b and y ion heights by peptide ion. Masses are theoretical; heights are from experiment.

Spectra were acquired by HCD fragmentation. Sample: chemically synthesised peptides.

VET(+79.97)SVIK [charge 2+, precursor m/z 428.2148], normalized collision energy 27
peak 756.354 100 "y6"
peak 229.118 90 "b2"
peak 147.113 73 "y1"
peak 260.197 56 "y2"
peak 446.297 37 "y4"
peak 627.311 37 "y5"
peak 359.265 10 "y3"
peak 410.132 10 "b3"
peak 497.164 10 "b4"
peak 596.233 6 "b5"

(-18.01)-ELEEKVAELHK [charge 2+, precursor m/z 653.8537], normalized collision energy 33
peak 597.336 100 "y5"
peak 696.404 94 "y6"
peak 284.172 81 "y2"
peak 710.372 49 "b6"
peak 397.256 43 "y3"
peak 147.113 42 "y1"
peak 1023.536 36 "b9"
peak 824.499 34 "y7"
peak 354.166 33 "b3"
peak 225.123 28 "b2"
peak 580.801 26 "b10(2+)"
peak 910.452 24 "b8"
peak 1160.595 24 "b10"
peak 526.298 23 "y4"
peak 412.753 22 "y7(2+)"
peak 477.274 22 "y8(2+)"
peak 598.338 21 "y10(2+)"
peak 781.409 18 "b7"
peak 611.304 14 "b5"
peak 953.541 14 "y8"
peak 483.209 13 "b4"
peak 541.796 10 "y9(2+)"
peak 1082.584 3 "y9"

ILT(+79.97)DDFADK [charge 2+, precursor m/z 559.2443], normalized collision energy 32
peak 227.175 100 "b2"
peak 710.299 93 "y6"
peak 147.113 88 "y1"
peak 595.272 86 "y5"
peak 480.245 65 "y4"
peak 891.313 58 "y7"
peak 262.140 56 "y2"
peak 333.177 53 "y3"
peak 1004.397 34 "y8"
peak 502.702 16 "y8(2+)"

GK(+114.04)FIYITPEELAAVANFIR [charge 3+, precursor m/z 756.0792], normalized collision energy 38
peak 790.457 100 "y7"
peak 861.494 81 "y8"
peak 620.352 77 "y5"
peak 719.420 66 "y6"
peak 937.514 26 "b7"
peak 974.578 25 "y9"
peak 549.314 24 "y4"
peak 175.119 23 "y1"
peak 1103.621 17 "y10"
peak 1329.716 17 "y12"
peak 560.319 16 "b4"
peak 723.382 16 "b5"
peak 836.466 15 "b6"
peak 447.235 13 "b3"
peak 1292.652 11 "b10"
peak 300.167 8 "b2"
peak 435.271 8 "y3"
peak 1232.663 8 "y11"
peak 288.203 7 "y2"
peak 665.362 4 "y12(2+)"
peak 1163.609 3 "b9"
peak 1430.764 3 "y13"
peak 646.830 2 "b10(2+)"
peak 1405.736 2 "b11"

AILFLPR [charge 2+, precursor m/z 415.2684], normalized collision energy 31
peak 645.408 100 "y5"
peak 532.324 66 "y4"
peak 385.256 25 "y3"
peak 185.128 23 "b2"
peak 272.172 16 "y2"
peak 175.119 7 "y1"
peak 298.213 4 "b3"
peak 758.492 1 "y6"